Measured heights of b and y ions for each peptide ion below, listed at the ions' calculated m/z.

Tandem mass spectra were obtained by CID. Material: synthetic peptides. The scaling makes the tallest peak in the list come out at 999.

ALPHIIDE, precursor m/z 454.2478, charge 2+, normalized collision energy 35
148.06/80 [y1] 185.13/280 [b2] 263.09/360 [y2] 362.19/170 [y6++] 376.17/30 [y3] 380.72/40 [b7++] 418.73/10 [y7++] 419.24/20 [b4]
489.26/20 [y4] 532.32/50 [b5] 645.41/480 [b6] 723.37/999 [y6] 760.44/260 [b7]

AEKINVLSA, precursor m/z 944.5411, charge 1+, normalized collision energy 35
329.18/10 [b3] 442.27/90 [b4] 503.28/10 [y5] 556.31/80 [b5] 616.37/10 [y6] 655.38/659 [b6] 744.46/120 [y7] 768.46/999 [b7]
855.49/569 [b8] 873.50/20 [y8]

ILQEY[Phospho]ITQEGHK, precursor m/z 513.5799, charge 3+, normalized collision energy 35
147.11/10 [y1] 227.18/380 [b2] 235.62/10 [y4++] 284.17/30 [y2] 299.65/20 [y5++] 341.19/80 [y3] 350.17/60 [y6++] 355.23/80 [b3]
406.72/250 [y7++] 470.24/180 [y4] 484.28/100 [b4] 528.23/130 [y8++] 592.75/629 [y9++] 598.29/100 [y5] 656.78/819 [y10++] 696.81/120 [b11++]
699.34/130 [y6] 713.32/999 [y11++] 727.31/90 [b5] 812.43/50 [y7] 840.39/50 [b6] 941.44/10 [b7] 1055.46/20 [y8]

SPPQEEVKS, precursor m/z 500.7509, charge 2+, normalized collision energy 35
185.09/160 [b2] 234.14/200 [y2] 282.14/30 [b3] 296.15/10 [y5++] 333.21/140 [y3] 360.18/20 [y6++] 408.71/749 [y7++] 410.20/60 [b4]
448.23/180 [b8++] 457.23/519 [y8++] 462.26/250 [y4] 539.25/150 [b5] 591.30/70 [y5] 668.29/180 [b6] 719.36/100 [y6] 767.36/649 [b7]
816.41/999 [y7] 895.45/50 [b8]

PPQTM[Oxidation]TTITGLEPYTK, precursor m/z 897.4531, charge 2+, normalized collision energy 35
411.22/48 [y3] 508.28/999 [y4] 637.32/95 [y5] 773.35/48 [b7] 807.42/238 [y7] 848.93/333 [y15++] 886.43/95 [b8] 908.47/285 [y8]
987.48/48 [b9] 1021.56/95 [y9] 1044.50/48 [b10] 1122.60/95 [y10] 1157.59/95 [b11] 1223.65/238 [y11] 1286.63/856 [b12] 1370.69/48 [y12]
1471.73/95 [y13] 1546.75/48 [b14]

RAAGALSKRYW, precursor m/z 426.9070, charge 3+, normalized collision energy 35
205.10/102 [y1] 299.18/17 [b3] 314.18/85 [b7++] 326.68/135 [y4++] 356.20/406 [b4] 368.16/102 [y2] 370.20/999 [y5++] 427.24/34 [b5]
456.28/372 [b9++] 462.26/34 [y7++] 490.77/17 [y8++] 524.26/643 [y3] 526.29/102 [y9++] 537.81/356 [b10++] 540.33/711 [b6] 561.81/85 [y10++]
627.36/152 [b7] 652.36/474 [y4] 739.39/948 [y5] 852.47/51 [y6]

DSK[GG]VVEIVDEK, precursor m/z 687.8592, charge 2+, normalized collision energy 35
276.16/170 [y2] 391.18/280 [y3] 445.20/320 [b3] 490.25/300 [y4] 544.27/350 [b4] 586.83/589 [y9++] 603.33/250 [y5] 630.35/679 [y10++]
643.34/280 [b5] 732.38/529 [y6] 772.38/110 [b6] 831.45/999 [y7] 885.47/180 [b7] 930.51/849 [y8] 984.54/230 [b8] 1099.56/230 [b9]
1228.61/60 [b10]

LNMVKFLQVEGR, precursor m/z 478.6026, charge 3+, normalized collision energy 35
175.12/20 [y1] 228.13/30 [b2] 230.63/90 [y4++] 232.14/160 [y2] 293.67/30 [b5++] 294.66/120 [y5++] 351.20/110 [y6++] 359.17/20 [b3]
361.18/440 [y3] 367.21/20 [b6++] 423.75/440 [b7++] 424.73/250 [y7++] 458.24/50 [b4] 460.25/999 [y4] 487.78/240 [b8++] 488.78/80 [y8++]
537.31/250 [b9++] 538.32/60 [y9++] 586.34/320 [b5] 588.31/589 [y5] 601.83/50 [b10++] 603.84/50 [y10++] 630.34/20 [b11++] 660.86/210 [y11++]
701.39/50 [y6] 733.41/130 [b6] 846.49/120 [b7] 848.46/60 [y7] 974.55/30 [b8]

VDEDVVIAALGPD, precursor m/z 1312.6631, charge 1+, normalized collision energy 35
543.28/10 [y6] 656.36/20 [y7] 657.31/10 [b6] 770.39/40 [b7] 841.43/100 [b8] 912.47/460 [b9] 969.53/180 [y10] 1025.55/599 [b10]
1082.57/999 [b11] 1179.63/40 [b12]